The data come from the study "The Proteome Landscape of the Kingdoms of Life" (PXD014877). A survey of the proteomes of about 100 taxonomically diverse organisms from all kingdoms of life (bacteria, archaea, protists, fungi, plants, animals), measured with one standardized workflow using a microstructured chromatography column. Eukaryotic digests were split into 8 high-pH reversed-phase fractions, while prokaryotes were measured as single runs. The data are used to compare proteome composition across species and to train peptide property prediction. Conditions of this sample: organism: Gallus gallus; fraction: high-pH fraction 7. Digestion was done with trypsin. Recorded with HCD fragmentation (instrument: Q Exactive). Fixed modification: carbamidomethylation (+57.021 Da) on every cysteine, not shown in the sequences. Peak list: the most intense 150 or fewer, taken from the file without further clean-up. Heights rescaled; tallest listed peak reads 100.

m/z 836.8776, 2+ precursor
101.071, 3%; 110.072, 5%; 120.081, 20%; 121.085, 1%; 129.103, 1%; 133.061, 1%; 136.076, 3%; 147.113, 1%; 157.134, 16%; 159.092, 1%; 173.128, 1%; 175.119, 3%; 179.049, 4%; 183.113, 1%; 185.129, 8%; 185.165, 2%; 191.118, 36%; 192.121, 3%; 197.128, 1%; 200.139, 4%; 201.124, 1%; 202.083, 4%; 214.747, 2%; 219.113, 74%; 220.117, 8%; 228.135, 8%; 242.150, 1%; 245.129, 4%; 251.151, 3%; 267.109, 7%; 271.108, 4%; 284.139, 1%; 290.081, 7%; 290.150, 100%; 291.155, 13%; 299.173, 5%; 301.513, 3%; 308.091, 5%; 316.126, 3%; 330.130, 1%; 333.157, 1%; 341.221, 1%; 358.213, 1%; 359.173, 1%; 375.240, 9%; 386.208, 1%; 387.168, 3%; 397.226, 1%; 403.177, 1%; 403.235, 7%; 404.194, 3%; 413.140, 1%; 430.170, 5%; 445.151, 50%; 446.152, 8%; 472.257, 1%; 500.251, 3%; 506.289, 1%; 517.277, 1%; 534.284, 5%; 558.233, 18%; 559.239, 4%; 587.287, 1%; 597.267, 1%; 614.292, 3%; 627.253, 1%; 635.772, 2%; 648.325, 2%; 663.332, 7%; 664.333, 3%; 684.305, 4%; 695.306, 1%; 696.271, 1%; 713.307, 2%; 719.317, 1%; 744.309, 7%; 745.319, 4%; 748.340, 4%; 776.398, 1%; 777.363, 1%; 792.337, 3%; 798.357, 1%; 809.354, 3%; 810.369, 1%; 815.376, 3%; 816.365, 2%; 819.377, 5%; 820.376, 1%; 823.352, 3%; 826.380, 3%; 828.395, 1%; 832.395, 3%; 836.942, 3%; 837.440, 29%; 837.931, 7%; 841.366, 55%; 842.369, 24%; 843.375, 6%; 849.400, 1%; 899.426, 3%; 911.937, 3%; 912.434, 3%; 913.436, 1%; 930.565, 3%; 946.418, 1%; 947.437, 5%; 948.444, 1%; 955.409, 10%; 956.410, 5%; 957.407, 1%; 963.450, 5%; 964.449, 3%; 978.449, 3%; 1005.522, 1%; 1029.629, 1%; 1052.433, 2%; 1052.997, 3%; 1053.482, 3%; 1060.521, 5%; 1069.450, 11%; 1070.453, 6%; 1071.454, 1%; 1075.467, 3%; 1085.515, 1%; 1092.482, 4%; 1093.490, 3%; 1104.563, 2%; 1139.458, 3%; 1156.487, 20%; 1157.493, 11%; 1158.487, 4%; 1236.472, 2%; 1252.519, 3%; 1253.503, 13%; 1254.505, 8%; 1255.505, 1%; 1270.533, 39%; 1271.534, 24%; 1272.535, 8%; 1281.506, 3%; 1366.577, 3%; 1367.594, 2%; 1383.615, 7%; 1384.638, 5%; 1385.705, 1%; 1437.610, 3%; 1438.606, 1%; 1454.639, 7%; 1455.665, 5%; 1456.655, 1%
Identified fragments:
b3	290.150
b2	219.113
y6	841.366
y3	445.151
y10	1270.533
a2	191.118
y6 M+1	842.369
y10 M+1	1271.534
y9	1156.487
immonium F	120.081
y4	558.233
int(AI-CO)	157.134
b3 M+1	291.155
y10-NH3	1253.503
y9 M+1	1157.493
y8	1069.450
y7	955.409
a4	375.240
int(AI)	185.129
y10-NH3 M+1	1254.505
b2 M+1	220.117
int(IN)	228.135
y3 M+1	446.152
y10 M+2	1272.535
y11	1383.615
b4	403.235
y5	744.309
y12	1454.639
int(HE)	267.109
y2-H2O	290.081
y8 M+1	1070.453
y6 M+2	843.375
immonium H	110.072
int(NSNN)	430.170
y7 M+1	956.410
int(PWLH)	534.284
int(AIN)	299.173
y2	308.091
int(IN-CO)	200.139
y9 M+2	1158.487
int(NS)	202.083
y4 M+1	559.239
y1	179.049
y5 M+1	745.319
a2 M+1	192.121
b8-NH3	815.376
y6-H2O	823.352
b8	832.395
y9-NH3	1139.458
y10-H2O	1252.519
b5-NH3	500.251
int(LH)	251.151
int(NSN)	316.126
y12-NH3	1437.610
y11-NH3	1366.577
y8-NH3	1052.433
y10++	635.772
immonium W	159.092
y8 M+2	1071.454
immonium F M+1	121.085
y12-NH3 M+1	1438.606
y10-NH3++	627.253
int(PWL)	397.226
b6-NH3	587.287
y7 M+2	957.407
y12-NH3++	719.317
y10-NH3 M+2	1255.505
b5	517.277
int(PW)	284.139
Peptide: AFAINSNNPWLHEC, probability 0.99
Modifications: only the fixed ones
Molecular formula: C74H105N21O22S
Calculated monoisotopic mass: 1671.7464 Da
Error: -3.4 ppm
Bonds covered: 12 of 13